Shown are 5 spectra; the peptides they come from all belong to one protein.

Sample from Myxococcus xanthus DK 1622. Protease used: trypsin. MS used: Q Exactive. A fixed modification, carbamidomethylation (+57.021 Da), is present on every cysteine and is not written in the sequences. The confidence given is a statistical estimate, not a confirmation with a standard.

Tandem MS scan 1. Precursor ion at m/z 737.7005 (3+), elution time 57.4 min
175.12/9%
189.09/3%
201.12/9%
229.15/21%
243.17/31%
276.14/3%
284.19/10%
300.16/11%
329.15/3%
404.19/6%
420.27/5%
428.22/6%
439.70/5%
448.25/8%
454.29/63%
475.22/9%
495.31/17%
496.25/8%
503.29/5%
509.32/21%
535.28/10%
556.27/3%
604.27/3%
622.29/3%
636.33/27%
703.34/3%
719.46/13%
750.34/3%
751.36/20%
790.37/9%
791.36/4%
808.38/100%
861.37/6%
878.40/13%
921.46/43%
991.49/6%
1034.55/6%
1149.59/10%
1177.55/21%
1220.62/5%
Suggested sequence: TSSAQFQQLADIIGDTSSSVR - 99%
Fragment ions:
175.12/9% [y1]
189.09/3% [b2]
201.12/9% [?]
229.15/21% [?]
243.17/31% [?]
276.14/3% [int QF]
284.19/10% [?]
300.16/11% [int LAD]
329.15/3% [b4-H2O]
404.19/6% [int QFQ]
420.27/5% [?]
428.22/6% [int QLAD]
439.70/5% [?]
448.25/8% [y4]
454.29/63% [?]
475.22/9% [b5]
495.31/17% [?]
496.25/8% [?]
503.29/5% [?]
509.32/21% [?]
535.28/10% [y5]
556.27/3% [?]
604.27/3% [b6-H2O]
622.29/3% [b6]
636.33/27% [y6]
703.34/3% [?]
719.46/13% [?]
750.34/3% [b7]
751.36/20% [y7]
790.37/9% [y8-H2O]
791.36/4% [?]
808.38/100% [y8]
861.37/6% [b8-NH3]
878.40/13% [b8]
921.46/43% [y9]
991.49/6% [b9]
1034.55/6% [y10]
1149.59/10% [?]
1177.55/21% [b11]
1220.62/5% [y12]

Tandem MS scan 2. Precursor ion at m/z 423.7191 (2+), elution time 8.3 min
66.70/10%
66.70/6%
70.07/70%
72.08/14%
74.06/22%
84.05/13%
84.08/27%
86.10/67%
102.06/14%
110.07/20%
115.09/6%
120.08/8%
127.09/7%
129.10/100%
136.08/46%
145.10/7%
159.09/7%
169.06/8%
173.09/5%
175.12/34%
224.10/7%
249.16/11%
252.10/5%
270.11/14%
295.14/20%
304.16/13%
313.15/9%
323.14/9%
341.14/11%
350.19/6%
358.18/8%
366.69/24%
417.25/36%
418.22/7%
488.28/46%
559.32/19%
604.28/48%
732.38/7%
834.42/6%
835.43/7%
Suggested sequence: EGTAALER - 99%
Fragment ions:
66.70/10% [?]
66.70/6% [?]
70.07/70% [?]
72.08/14% [?]
74.06/22% [imm. T]
84.05/13% [imm. E-H2O]
84.08/27% [?]
86.10/67% [imm. L/I]
102.06/14% [a1]
110.07/20% [?]
115.09/6% [?]
120.08/8% [?]
127.09/7% [?]
129.10/100% [?]
136.08/46% [?]
145.10/7% [?]
159.09/7% [?]
169.06/8% [b2-H2O]
173.09/5% [?]
175.12/34% [y1]
224.10/7% [?]
249.16/11% [?]
252.10/5% [?]
270.11/14% [b3-H2O]
295.14/20% [?]
304.16/13% [y2]
313.15/9% [?]
323.14/9% [?]
341.14/11% [b4-H2O]
350.19/6% [y7-H2O^2+]
358.18/8% [?]
366.69/24% [?]
417.25/36% [y3]
418.22/7% [?]
488.28/46% [y4]
559.32/19% [y5]
604.28/48% [?]
732.38/7% [?]
834.42/6% [?]
835.43/7% [?]

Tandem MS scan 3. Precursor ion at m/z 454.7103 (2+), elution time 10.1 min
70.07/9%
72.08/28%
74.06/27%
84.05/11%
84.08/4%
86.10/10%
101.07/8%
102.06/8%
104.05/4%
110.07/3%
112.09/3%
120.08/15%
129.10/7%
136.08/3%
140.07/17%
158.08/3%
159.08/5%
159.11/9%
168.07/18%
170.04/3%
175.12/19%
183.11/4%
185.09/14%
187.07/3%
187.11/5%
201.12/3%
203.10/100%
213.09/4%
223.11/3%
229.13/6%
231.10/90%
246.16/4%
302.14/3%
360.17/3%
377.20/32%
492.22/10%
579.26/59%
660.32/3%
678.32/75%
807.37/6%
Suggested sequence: TEVSDMAR - 99%
Fragment ions:
70.07/9% [?]
72.08/28% [imm. V]
74.06/27% [a1]
84.05/11% [imm. E-H2O]
84.08/4% [?]
86.10/10% [?]
101.07/8% [?]
102.06/8% [imm. E]
104.05/4% [imm. M]
110.07/3% [?]
112.09/3% [imm. R-NH3]
120.08/15% [?]
129.10/7% [?]
136.08/3% [?]
140.07/17% [?]
158.08/3% [?]
159.08/5% [?]
159.11/9% [int VS-CO]
168.07/18% [?]
170.04/3% [?]
175.12/19% [y1]
183.11/4% [?]
185.09/14% [?]
187.07/3% [?]
187.11/5% [int VS]
201.12/3% [?]
203.10/100% [a2]
213.09/4% [b2-H2O]
223.11/3% [?]
229.13/6% [y2-NH3]
231.10/90% [b2]
246.16/4% [y2]
302.14/3% [int VSD]
360.17/3% [y3-NH3]
377.20/32% [y3]
492.22/10% [y4]
579.26/59% [y5]
660.32/3% [y6-H2O]
678.32/75% [y6]
807.37/6% [y7]

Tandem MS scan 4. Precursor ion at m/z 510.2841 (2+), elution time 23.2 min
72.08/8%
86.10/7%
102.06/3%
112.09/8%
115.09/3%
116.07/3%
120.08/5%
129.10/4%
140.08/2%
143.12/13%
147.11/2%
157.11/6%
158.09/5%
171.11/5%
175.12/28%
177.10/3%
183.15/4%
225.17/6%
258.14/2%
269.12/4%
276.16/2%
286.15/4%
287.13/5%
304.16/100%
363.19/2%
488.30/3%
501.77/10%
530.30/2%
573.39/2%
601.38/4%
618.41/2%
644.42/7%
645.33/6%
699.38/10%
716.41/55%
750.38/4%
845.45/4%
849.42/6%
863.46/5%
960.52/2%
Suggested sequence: RIFALDER - 99%
Fragment ions:
72.08/8% [?]
86.10/7% [imm. L/I]
102.06/3% [imm. E]
112.09/8% [imm. R-NH3]
115.09/3% [?]
116.07/3% [?]
120.08/5% [imm. F]
129.10/4% [?]
140.08/2% [?]
143.12/13% [?]
147.11/2% [?]
157.11/6% [y1-H2O]
158.09/5% [y1-NH3]
171.11/5% [?]
175.12/28% [y1]
177.10/3% [?]
183.15/4% [?]
225.17/6% [?]
258.14/2% [?]
269.12/4% [?]
276.16/2% [?]
286.15/4% [y2-H2O]
287.13/5% [y2-NH3]
304.16/100% [y2]
363.19/2% [?]
488.30/3% [b4]
501.77/10% [prec-NH3^2+]
530.30/2% [?]
573.39/2% [a5]
601.38/4% [b5]
618.41/2% [?]
644.42/7% [?]
645.33/6% [?]
699.38/10% [b6-NH3]
716.41/55% [b6]
750.38/4% [y6]
845.45/4% [b7]
849.42/6% [?]
863.46/5% [y7]
960.52/2% [?]

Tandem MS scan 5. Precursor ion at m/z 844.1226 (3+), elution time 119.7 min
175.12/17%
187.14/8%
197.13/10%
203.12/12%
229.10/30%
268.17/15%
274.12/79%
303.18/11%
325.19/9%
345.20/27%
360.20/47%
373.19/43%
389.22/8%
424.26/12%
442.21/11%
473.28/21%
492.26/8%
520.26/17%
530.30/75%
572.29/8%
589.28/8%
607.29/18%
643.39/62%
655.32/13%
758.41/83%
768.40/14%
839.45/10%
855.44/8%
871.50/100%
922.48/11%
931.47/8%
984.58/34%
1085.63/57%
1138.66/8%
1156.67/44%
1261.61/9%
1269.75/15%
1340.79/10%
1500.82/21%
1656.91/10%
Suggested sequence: AAMVFSPVAGVCALATLLDLGIGQR - 99%
Fragment ions:
175.12/17% [y1]
187.14/8% [?]
197.13/10% [int PV]
203.12/12% [?]
229.10/30% [?]
268.17/15% [int PVA]
274.12/79% [b3]
303.18/11% [y2]
325.19/9% [int PVAG]
345.20/27% [a4]
360.20/47% [y3]
373.19/43% [b4]
389.22/8% [?]
424.26/12% [int PVAGV]
442.21/11% [?]
473.28/21% [y4]
492.26/8% [a5]
520.26/17% [b5]
530.30/75% [y5]
572.29/8% [?]
589.28/8% [b6-H2O]
607.29/18% [b6]
643.39/62% [y6]
655.32/13% [?]
758.41/83% [y7]
768.40/14% [?]
839.45/10% [?]
855.44/8% [?]
871.50/100% [y8]
922.48/11% [?]
931.47/8% [b10]
984.58/34% [y9]
1085.63/57% [y10]
1138.66/8% [y11-H2O]
1156.67/44% [y11]
1261.61/9% [b13]
1269.75/15% [y12]
1340.79/10% [y13]
1500.82/21% [y14]
1656.91/10% [y16]

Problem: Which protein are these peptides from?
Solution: Methyl-accepting chemotaxis protein (MCP) signaling domain (MXAN_3453, Q1D6S3).

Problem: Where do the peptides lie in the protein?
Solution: AAMVFSPVAGVCALATLLDLGIGQR (313-337), EGTAALER (517-524), TEVSDMAR (534-541), RIFALDER (542-549), TSSAQFQQLADIIGDTSSSVR (643-663).

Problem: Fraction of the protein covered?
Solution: Of the 737 residues in the protein, the peptides cover 70, or 9%.